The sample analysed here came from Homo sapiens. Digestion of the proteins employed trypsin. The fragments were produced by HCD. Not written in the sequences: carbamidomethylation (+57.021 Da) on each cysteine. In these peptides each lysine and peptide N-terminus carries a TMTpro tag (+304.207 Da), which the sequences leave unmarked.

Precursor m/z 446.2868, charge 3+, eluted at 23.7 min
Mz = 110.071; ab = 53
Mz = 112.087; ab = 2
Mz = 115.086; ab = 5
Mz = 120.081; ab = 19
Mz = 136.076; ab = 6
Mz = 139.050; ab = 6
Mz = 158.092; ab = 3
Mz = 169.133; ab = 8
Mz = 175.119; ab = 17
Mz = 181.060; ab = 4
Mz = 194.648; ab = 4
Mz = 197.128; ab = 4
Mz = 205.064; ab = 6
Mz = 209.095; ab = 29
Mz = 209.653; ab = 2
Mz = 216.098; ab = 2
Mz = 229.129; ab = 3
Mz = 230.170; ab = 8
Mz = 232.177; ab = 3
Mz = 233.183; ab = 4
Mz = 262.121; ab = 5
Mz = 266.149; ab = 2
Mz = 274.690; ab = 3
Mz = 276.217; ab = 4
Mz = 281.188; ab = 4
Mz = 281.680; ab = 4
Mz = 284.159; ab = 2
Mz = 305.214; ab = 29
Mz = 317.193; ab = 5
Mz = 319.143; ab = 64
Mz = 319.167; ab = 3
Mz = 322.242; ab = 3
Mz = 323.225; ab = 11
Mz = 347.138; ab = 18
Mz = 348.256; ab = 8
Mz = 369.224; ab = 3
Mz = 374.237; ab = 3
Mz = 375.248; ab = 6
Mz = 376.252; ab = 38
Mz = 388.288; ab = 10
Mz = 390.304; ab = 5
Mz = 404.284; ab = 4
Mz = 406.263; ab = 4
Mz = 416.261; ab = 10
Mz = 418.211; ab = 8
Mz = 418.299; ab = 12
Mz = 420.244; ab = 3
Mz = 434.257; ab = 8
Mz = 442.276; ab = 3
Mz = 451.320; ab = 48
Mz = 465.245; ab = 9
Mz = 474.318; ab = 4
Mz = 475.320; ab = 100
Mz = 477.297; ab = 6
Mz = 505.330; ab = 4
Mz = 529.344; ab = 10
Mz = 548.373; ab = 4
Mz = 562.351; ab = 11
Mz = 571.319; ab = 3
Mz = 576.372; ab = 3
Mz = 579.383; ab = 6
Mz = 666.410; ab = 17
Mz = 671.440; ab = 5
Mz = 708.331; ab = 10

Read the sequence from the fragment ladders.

The 3+ precursor at m/z 446.2868 corresponds to a neutral mass of 1335.839 Da.

y ladder (C-terminus first), start = water + proton (19.018):
y1 451.320: +432.302 = K(+304.21)
y2 579.383: +128.063 = Q
y3 666.410: +87.027 = S
Final y -> MH+: 670.44 = residues left unassigned

Reading from the N-terminal end, the b series starts at a proton (1.007):
b1 376.252: +375.245 = A with the terminal +304.21
b2 475.320: +99.068 = V
b4 671.440: +196.120 = possibly P + V
The gap from the last b ion to the whole peptide (MH+, less water) is 647.40, which corresponds to residues left unassigned

What the steps support is AV<gap 196.120>SQK; they leave the rest open.

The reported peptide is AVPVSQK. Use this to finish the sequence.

196.120 Da is PV, whose residues add up to 196.121.
Whole peptide: calculated 1335.837 Da, measured 1335.839.

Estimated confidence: 0.95
Identified fragments: 266.149 is int PVS-H2O, 281.680 is y2-NH3(2+), 284.159 is int PVS, 305.214 is cleaved tag, 348.256 is a1, 374.237 is y4-H2O(2+), 376.252 is b1, 451.320 is y1, 475.320 is b2, 562.351 is y2-NH3, 579.383 is y2, 666.410 is y3, 671.440 is b4